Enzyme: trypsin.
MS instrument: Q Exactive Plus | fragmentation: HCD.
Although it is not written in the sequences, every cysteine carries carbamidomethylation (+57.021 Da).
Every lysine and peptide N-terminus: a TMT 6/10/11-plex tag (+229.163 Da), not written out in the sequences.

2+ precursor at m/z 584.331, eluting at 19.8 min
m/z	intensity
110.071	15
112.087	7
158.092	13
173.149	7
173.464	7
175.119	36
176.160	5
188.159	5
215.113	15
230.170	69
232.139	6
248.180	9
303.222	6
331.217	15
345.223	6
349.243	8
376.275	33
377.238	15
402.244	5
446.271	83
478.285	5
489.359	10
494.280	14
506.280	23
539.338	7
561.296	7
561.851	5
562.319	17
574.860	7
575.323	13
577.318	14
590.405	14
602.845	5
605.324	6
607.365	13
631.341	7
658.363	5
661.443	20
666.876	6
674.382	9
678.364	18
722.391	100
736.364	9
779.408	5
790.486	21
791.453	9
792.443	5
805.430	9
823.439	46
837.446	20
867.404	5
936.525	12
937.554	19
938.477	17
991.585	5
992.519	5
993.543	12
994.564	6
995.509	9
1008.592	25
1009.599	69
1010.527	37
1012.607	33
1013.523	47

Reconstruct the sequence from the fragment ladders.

Precursor record: m/z 584.331 | charge 2+ | neutral mass 1166.647 Da.

We read the y series from the C-terminus, starting from water plus a proton (19.018):
y1 175.119: +156.101 = R
y2 232.139: +57.020 = G
y3 345.223: +113.084 = L/I
y4 446.271: +101.048 = T
y5 561.296: +115.025 = D
y6 674.382: +113.086 = L/I
y7 837.446: +163.064 = Y
The whole peptide (MH+) lies 330.21 above the last y ion, matching T with the terminal +229.16

b series, N-terminal end first, starting from the mass of a proton (1.007):
b1 331.217: +330.210 = T with the terminal +229.16
b2 494.280: +163.063 = Y
b3 607.365: +113.085 = L/I
b4 722.391: +115.026 = D
b5 823.439: +101.048 = T
b6 936.525: +113.086 = L/I
b7 993.543: +57.018 = G
MH+ less water exceeds the last b ion by 156.10, corresponding to R

TYLDTIGR, calculated mass 1166.650 Da, is the peptide that was matched. The steps do not tell L from I, so the letters chosen there are not shown by the ladders.

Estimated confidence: almost certain
Peak annotations: {"Imm-R-NH3": 112.087, "y1-NH3+": 158.092, "y1+": 175.119, "y2-NH3+": 215.113, "tag ion": 230.170, "y2+": 232.139, "a1+": 303.222, "b1+": 331.217, "y3+": 345.223, "y4+": 446.271, "b2+": 494.280, "y5+": 561.296, "p-H2O++": 575.323, "b3+": 607.365, "y6+": 674.382, "b4+": 722.391, "b5-H2O+": 805.430, "b5+": 823.439, "y7+": 837.446, "b6+": 936.525, "b7+": 993.543}